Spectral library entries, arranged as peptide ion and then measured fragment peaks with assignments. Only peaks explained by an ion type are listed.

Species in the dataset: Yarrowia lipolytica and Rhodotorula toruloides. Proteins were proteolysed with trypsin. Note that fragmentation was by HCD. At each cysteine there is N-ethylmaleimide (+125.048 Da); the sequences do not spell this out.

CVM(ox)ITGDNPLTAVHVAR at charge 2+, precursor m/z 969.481
175.1168/18% [y1]
246.1537/30% [y2]
300.1359/11% [a2]
328.1306/30% [b2]
345.2224/19% [y3]
411.1692/6% [b3-CH4SO]
475.1642/94% [b3]
482.2801/68% [y4]
560.2520/19% [a4]
581.3466/28% [y5]
588.2484/36% [b4]
625.3008/11% [b5-CH4SO]
652.3840/35% [y6]
675.8637/11% [y13^2]
689.2941/43% [b5]
753.4326/40% [y7]
861.3422/11% [b7]
937.4727/100% [p-CH4SO^2]
960.4672/26% [p-H2O^2]
963.5637/93% [y9]
975.3774/14% [b8]
1077.6057/54% [y10]
1192.6383/18% [y11]
1249.6533/97% [y12]
1332.6968/6% [y13-H2O]
1350.6970/90% [y13]
1463.7806/15% [y14]
1692.7947/8% [b15]
ID confidence: near certain, 99%

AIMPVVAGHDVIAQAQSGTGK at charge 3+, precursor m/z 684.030
110.0705/3% [immonium H]
157.1326/23% [a2]
169.1325/4% [internal PV-CO]
185.1276/20% [b2]
197.1278/4% [internal PV]
328.1680/3% [internal MPV]
449.2353/5% [y5]
577.2938/6% [y6]
578.9762/14% [y18^3]
622.6558/9% [y19^3]
648.3306/11% [y7]
720.3651/6% [y15^2]
769.8987/12% [y16^2]
776.3898/8% [y8]
819.4324/8% [y17^2]
847.4254/15% [y9]
858.9504/4% [y18-H2O^2]
867.9593/100% [y18^2]
933.4799/36% [y19^2]
960.5089/8% [y10]
1059.5787/3% [y11]
1090.5709/4% [b11]
1174.6100/3% [y12]
1368.6764/4% [y14]
1439.7283/3% [y15]
ID confidence: near certain, 99%

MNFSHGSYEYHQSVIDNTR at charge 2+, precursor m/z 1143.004
110.0701/14% [immonium H]
246.0894/24% [b2]
390.2083/100% [y3]
505.2303/22% [y4]
589.2564/28% [a5]
617.2473/21% [b5]
618.3185/47% [y5]
761.3060/34% [b7]
804.4205/64% [y7]
834.8719/24% [y14^2]
903.4122/63% [y15^2]
932.4715/46% [y8]
937.9268/28% [y16-H2O^2]
946.9279/48% [y16^2]
1020.4659/53% [y17^2]
1053.4146/42% [b9]
1069.5372/69% [y9]
1133.9963/97% [p-H2O^2]
1216.4713/32% [b10]
1232.5990/45% [y10]
1361.6466/44% [y11]
1481.5934/37% [b12]
1611.7346/24% [y13]
1668.7572/89% [y14]
ID confidence: near certain, 99%

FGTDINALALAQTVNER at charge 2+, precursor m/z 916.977
120.0800/16% [immonium F]
175.1174/28% [y1]
244.0913/10% [internal NE]
418.2071/13% [y3]
421.1688/19% [b4]
506.2597/14% [a5]
534.2560/11% [b5]
719.3220/15% [b7]
746.3768/28% [y6]
817.4134/54% [y7]
930.4977/45% [y8]
1001.5339/100% [y9]
1114.6154/61% [y10]
1185.6584/45% [y11]
1299.6954/61% [y12]
ID confidence: near certain, 99%

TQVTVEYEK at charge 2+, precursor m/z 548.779
129.1013/30% [y1-H2O]
136.0746/8% [immonium Y]
147.1116/9% [y1]
202.1178/5% [a2]
212.1021/6% [b2-H2O]
213.0866/5% [b2-NH3]
230.1125/74% [b2]
329.1792/10% [b3]
330.1679/4% [internal TVE]
439.2177/15% [y3]
489.2526/10% [y8-H2O^2]
568.2614/13% [y4]
667.3284/16% [y5]
768.3762/60% [y6]
849.4286/5% [y7-H2O]
867.4446/100% [y7]
978.4713/9% [y8-NH3]
ID confidence: near certain, 99%